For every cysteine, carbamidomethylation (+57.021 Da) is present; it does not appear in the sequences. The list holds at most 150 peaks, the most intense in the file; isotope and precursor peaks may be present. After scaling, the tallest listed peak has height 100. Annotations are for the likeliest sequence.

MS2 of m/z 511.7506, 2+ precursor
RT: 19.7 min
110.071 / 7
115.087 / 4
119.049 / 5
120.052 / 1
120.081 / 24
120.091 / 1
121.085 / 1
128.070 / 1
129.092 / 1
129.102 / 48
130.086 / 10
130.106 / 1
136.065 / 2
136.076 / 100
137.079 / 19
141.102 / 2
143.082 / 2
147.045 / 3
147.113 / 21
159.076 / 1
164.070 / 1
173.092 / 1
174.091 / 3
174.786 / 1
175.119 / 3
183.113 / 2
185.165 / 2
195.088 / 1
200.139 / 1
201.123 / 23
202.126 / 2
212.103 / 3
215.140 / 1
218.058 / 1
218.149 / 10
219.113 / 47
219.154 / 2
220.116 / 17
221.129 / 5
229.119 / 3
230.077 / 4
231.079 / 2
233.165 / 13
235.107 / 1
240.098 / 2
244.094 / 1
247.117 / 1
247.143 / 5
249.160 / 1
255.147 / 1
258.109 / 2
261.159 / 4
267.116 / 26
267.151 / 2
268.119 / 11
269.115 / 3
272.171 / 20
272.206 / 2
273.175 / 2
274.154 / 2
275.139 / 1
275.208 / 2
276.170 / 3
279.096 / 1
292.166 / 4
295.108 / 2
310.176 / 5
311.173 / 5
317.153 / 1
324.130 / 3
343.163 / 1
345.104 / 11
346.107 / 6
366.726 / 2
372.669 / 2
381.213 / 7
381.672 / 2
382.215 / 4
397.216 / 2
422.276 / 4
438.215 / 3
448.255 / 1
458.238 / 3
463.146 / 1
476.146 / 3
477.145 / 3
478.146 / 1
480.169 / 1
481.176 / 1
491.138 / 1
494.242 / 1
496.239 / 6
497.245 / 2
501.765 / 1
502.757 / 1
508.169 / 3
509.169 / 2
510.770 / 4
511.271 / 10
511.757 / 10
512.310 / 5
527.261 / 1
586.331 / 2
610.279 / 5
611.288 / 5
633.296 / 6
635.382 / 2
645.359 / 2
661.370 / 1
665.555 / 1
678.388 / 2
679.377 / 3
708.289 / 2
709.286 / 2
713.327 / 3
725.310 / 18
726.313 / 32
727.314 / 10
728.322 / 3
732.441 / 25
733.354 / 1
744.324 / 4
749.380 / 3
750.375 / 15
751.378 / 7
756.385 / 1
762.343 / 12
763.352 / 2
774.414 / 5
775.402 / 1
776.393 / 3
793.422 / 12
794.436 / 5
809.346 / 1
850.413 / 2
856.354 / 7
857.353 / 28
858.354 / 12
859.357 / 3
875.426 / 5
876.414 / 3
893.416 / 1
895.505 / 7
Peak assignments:
- 136.076: imm Y
- 129.102: y1-H2O
- 120.081: imm F
- 147.113: y1
- 137.079: imm Y isotope
- 233.165: a2
- 762.343: y6
- 130.086: y1-NH3
- 110.071: imm H
- 496.239: y4
- 633.296: y5
- 310.176: y2
- 875.426: y7
- 744.324: y6-H2O
- 261.159: b2
- 438.215: y7++
- 713.327: b6
- 324.130: EHG internal
- 372.669: y6-H2O++
- 497.245: y4 isotope
- 763.352: y6 isotope
- 381.672: y6++
- 317.153: y5++
- 527.261: b4
- 121.085: imm F isotope
- 130.106: y1-H2O isotope
Top candidate: FLEHGEYK
Certainty: 0.99
Elemental formula: C48H67N11O14; Calculated mass: 1021.4869 Da; Precursor error: -0.2 ppm; Bonds covered: 6 of 7; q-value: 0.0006; Measured neutral mass: 1021.487 Da; Residues the ladder does not order: G5-E6
Further peaks fit a co-eluting peptide: KYPNVFKK [z=2] - y2 275.208, b2 292.166, y3 422.276, y5 635.382, y6 732.441, y7 895.505

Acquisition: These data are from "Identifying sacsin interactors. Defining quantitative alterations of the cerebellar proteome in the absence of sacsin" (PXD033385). The study covers Homo sapiens and Mus musculus. The sample: strain: C57BL/6; material: cerebellum; genotype: wild type; extract: whole tissue lysate (8 M urea); method: Orbitrap Exploris 480. Digestion enzyme: trypsin. Fragmentation was done with HCD.